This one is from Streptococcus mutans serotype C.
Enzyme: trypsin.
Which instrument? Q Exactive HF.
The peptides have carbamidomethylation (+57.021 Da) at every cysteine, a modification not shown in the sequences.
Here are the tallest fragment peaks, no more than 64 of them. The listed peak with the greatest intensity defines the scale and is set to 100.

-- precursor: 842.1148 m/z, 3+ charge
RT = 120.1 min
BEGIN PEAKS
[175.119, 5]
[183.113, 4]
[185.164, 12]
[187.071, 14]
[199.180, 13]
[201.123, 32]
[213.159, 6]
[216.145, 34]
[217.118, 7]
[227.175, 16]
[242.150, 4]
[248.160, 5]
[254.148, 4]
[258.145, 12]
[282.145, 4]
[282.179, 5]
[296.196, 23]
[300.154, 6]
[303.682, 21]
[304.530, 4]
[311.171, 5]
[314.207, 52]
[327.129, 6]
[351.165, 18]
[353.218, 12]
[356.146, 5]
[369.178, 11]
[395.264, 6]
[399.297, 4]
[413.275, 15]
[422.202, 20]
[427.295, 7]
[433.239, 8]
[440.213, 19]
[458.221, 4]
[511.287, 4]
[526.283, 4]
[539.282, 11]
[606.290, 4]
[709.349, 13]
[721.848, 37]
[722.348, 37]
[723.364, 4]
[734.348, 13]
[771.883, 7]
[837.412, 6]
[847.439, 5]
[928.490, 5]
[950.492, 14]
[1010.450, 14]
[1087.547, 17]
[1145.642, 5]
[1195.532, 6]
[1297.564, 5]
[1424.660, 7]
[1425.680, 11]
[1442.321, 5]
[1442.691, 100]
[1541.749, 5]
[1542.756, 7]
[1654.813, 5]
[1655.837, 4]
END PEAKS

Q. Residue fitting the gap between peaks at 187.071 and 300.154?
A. The two peaks differ by 113.083; this matches leucine or isoleucine (L/I), residue mass 113.084.

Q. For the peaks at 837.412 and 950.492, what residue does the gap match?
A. The step is 113.080; leucine or isoleucine (L/I) has residue mass 113.084 and matches it.

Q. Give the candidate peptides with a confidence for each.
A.
1. EGLSAVLSILVPEEHLQFEGQTK, probability 0.99

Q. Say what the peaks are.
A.
1442.691	y12
314.207	int. LSI
722.348	y12++ M+1
721.848	y12++
296.196	int. LSI-H2O
440.213	b5-H2O
1087.547	y9
413.275	int. VLSI
950.492	y8
187.071	b2
709.349	y6
734.348	int. PEEHLQ
258.145	int. GLS
539.282	b6-H2O
369.178	b4-H2O
433.239	y4
1542.756	y13 M+1
1424.660	y12-H2O
837.412	y7
300.154	b3
356.146	int. PEE
1541.749	y13
248.160	y2
606.290	int. PEEHL
458.221	b5
282.145	b3-H2O